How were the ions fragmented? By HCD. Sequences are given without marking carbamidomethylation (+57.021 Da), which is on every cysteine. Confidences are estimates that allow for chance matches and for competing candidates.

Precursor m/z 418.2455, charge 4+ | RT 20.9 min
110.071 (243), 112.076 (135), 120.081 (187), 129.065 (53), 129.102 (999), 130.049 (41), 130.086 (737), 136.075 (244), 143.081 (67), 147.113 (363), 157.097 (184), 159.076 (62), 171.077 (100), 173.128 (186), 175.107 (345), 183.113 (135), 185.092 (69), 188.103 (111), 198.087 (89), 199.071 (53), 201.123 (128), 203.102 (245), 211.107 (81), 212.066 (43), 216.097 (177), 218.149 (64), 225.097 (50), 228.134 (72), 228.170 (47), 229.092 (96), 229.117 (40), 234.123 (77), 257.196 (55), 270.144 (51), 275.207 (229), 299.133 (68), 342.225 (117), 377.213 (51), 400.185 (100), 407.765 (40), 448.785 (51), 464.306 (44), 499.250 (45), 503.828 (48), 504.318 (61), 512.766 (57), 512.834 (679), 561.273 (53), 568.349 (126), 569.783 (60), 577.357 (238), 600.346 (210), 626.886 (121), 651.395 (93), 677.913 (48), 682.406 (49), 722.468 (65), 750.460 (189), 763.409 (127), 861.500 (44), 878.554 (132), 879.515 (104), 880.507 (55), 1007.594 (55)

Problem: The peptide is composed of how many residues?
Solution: Number of residues: 15.

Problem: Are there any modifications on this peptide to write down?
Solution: No.

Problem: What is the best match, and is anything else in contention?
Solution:
1) TTNTVEPLRGNLVKK 99%

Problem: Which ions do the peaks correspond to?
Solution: y1-H2O (129.102), y1-NH3 (130.086), y1 (147.113), TV-CO internal (173.128), a2 (175.107), TV-H2O internal (183.113), b2-H2O (185.092), TN-CO internal (188.103), TN-H2O internal (198.087), TV internal (201.123), b2 (203.102), VE-H2O internal (211.107), TN internal (216.097), NL internal (228.134), VK internal (228.170), VE internal (229.117), y2-H2O (257.196), y2 (275.207), b3-H2O (299.133), y9+++ (342.225), b4-H2O (400.185), y7++ (407.765), y8++ (464.306), b5-H2O (499.250), y9-NH3++ (504.318), y9++ (512.834), y10-H2O++ (568.349), y10++ (577.357), y11++ (626.886), PLRGNL internal (651.395)

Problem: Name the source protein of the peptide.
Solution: Lymphocyte antigen 6D (LY6D, Q14210), residues 47 to 61.

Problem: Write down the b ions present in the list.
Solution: b2.

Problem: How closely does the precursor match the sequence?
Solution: We calculate m/z 418.2453, so the error is +0.4 ppm.

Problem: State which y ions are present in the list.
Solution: y1, y2, y7, y8, y9, y10 and y11.